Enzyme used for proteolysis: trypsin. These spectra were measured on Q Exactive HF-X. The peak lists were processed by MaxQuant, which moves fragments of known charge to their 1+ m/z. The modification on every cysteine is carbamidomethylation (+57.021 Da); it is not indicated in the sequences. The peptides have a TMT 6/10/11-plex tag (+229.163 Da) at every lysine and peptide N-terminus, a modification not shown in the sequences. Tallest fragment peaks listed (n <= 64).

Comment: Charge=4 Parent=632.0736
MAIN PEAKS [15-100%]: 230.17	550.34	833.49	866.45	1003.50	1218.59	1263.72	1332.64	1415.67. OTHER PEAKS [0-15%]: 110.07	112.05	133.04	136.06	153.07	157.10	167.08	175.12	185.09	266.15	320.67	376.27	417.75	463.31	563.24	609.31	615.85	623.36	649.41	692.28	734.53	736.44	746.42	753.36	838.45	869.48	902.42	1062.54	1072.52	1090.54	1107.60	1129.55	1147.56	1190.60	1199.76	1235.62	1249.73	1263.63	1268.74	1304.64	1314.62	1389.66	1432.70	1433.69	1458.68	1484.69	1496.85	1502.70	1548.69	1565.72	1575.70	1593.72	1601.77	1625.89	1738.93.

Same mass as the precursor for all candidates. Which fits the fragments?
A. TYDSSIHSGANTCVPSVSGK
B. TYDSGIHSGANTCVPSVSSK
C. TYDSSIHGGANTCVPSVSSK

B
Matched b and y ions by option: 2 for A, 16 for B and 13 for C.

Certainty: 99%
Assigned peaks: 376.27 -> y1 | 463.31 -> y2 | 550.34 -> y3 | 649.41 -> y4 | 736.44 -> y5 | 833.49 -> y6 | 609.31 -> b3 | 753.36 -> b5 | 866.45 -> b6 | 1003.50 -> b7 | 1090.54 -> b8 | 1147.56 -> b9 | 1218.59 -> b10 | 1332.64 -> b11 | 1433.69 -> b12 | 1593.72 -> b13 | 1072.52 -> b8-18 | 1129.55 -> b9-18 | 1314.62 -> b11-18 | 1415.67 -> b12-18 | 1575.70 -> b13-18 | 838.45 -> a6 | 1062.54 -> a8 | 1190.60 -> a10 | 1304.64 -> a11 | 1565.72 -> a13 | 157.10 -> internal-PS-28 | 167.08 -> internal-PS-18 | 185.09 -> internal-PS | 110.07 -> H immonium | 133.04 -> C(cam) immonium | 230.17 -> cleaved tag